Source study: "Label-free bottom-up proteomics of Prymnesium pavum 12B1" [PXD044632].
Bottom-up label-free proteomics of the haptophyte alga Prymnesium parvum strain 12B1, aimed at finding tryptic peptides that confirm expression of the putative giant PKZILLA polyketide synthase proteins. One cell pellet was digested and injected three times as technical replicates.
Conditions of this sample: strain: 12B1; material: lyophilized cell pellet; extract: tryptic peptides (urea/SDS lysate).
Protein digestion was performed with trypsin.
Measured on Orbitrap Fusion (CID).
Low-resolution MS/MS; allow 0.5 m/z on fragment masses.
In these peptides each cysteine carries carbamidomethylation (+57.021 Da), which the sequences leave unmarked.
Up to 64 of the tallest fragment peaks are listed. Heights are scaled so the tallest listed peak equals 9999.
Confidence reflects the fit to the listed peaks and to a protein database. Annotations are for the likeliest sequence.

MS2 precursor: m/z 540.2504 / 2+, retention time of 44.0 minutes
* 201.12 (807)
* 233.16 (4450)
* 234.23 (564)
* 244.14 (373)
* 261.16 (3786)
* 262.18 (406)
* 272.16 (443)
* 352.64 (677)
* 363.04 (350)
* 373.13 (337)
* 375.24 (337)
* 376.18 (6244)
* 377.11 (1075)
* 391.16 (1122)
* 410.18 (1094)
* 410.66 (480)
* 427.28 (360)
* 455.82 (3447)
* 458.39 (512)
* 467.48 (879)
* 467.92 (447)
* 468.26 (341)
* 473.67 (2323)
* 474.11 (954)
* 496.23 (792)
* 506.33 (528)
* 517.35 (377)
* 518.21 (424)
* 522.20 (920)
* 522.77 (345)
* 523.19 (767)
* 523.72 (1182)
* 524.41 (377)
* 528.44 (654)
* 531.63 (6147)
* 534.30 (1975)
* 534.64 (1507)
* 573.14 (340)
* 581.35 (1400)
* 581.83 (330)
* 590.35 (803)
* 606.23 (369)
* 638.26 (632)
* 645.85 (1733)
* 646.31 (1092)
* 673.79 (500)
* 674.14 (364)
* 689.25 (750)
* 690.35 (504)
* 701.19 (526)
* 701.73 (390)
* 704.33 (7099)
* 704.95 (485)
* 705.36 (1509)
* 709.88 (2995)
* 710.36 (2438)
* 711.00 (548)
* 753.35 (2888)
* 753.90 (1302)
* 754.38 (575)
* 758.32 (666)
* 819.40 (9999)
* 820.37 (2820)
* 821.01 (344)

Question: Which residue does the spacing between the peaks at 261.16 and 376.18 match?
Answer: The separation is 115.02, consistent with aspartate (D) at residue mass 115.03.

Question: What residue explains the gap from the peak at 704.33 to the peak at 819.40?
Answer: Gap: 115.07 | Match: aspartate (D) | Residue mass: 115.03

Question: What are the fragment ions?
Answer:
233.16  a2
261.16  b2
352.64  y6 2+
376.18  b3
377.11  b3 isotope
391.16  y3
410.18  y7 2+
531.63  parent-H2O 2+
590.35  y5-NH3
689.25  b6
704.33  y6
758.32  b7-H2O
819.40  y7
820.37  y7 isotope

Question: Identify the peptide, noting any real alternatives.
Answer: FLDPSESER
Chance of being right: 90%